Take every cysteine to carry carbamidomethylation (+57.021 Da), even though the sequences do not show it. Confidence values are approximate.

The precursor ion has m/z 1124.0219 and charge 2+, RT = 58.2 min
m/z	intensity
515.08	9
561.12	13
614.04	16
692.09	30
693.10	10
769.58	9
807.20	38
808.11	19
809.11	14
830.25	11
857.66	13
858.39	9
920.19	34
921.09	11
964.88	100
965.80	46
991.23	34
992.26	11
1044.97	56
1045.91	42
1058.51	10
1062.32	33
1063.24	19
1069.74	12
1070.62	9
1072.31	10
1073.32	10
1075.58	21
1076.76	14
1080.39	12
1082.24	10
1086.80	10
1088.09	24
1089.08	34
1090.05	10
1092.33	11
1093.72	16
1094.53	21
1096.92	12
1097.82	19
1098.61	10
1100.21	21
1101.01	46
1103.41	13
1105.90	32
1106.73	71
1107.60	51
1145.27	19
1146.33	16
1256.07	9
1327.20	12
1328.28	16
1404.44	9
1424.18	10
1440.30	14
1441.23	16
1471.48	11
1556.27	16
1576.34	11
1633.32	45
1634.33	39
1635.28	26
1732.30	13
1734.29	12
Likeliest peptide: SACPVVGGDDNLAALDMSTPTR
Reliability: confident
PTMs: only the fixed ones; Elemental formula: C91H151N27O35S2; Calculated monoisotopic mass: 2246.0307 Da; Mass error: -0.7 ppm; Observed mass: 2246.029 Da
Peak assignments: b_5 515.08, y_5 561.12, b_6 614.04, y_6 692.09, y_6 isotope 693.10, y_7 807.20, y_7 isotope 808.11, y_8 920.19, y_8 isotope 921.09, y_19++ 964.88, y_9 991.23, y_9 isotope 992.26, y_20++ 1044.97, y_10 1062.32, y_10 isotope 1063.24, b_11 1072.31, y_21++ 1080.39, y_13 1404.44

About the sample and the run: The protein sample was treated with trypsin for digestion. Fragmentation type: CID. Fragment m/z values are accurate only to about 0.5.